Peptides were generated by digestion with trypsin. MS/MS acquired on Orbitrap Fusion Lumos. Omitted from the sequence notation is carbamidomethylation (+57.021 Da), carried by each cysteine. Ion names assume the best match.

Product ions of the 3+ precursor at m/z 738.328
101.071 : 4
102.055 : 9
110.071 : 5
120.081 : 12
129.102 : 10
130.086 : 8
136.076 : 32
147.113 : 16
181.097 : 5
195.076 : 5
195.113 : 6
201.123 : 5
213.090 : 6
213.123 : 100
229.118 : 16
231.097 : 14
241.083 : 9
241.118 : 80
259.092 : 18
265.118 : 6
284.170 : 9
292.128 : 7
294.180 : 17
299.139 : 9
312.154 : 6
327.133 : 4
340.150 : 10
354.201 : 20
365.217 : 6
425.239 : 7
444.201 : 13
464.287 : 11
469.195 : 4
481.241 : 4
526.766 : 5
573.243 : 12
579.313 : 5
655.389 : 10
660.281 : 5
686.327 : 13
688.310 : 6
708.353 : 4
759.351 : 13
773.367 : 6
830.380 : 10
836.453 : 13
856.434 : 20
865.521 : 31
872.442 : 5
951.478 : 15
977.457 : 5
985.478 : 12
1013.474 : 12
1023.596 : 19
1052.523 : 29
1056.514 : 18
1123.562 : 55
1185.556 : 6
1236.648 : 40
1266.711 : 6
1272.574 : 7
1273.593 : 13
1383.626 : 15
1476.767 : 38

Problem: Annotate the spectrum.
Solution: 101.071 (Q immonium) | 102.055 (a1) | 110.071 (H immonium) | 129.102 (y1-H2O) | 130.086 (y1-NH3) | 136.076 (Y immonium) | 147.113 (y1) | 231.097 (a2) | 241.083 (b2-H2O) | 259.092 (b2) | 284.170 (y2) | 340.150 (b3-H2O) | 444.201 (y3) | 469.195 (b4-H2O) | 573.243 (y4) | 686.327 (y5) | 856.434 (y7) | 985.478 (y8) | 1056.514 (y9) | 1185.556 (y10) | 1383.626 (y12-NH3)

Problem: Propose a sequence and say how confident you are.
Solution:
1. EEVEYYQSEAEGLLECHK (confidence 99%)

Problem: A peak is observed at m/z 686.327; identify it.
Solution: m/z 686.327 is assigned as y5, that is, the last 5 residues (LECHK), charge 1+.

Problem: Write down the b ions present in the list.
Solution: b2.

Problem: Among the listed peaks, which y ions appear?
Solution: y1, y2, y3, y4, y5, y7, y8, y9 and y10.

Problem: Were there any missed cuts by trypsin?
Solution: No site was missed.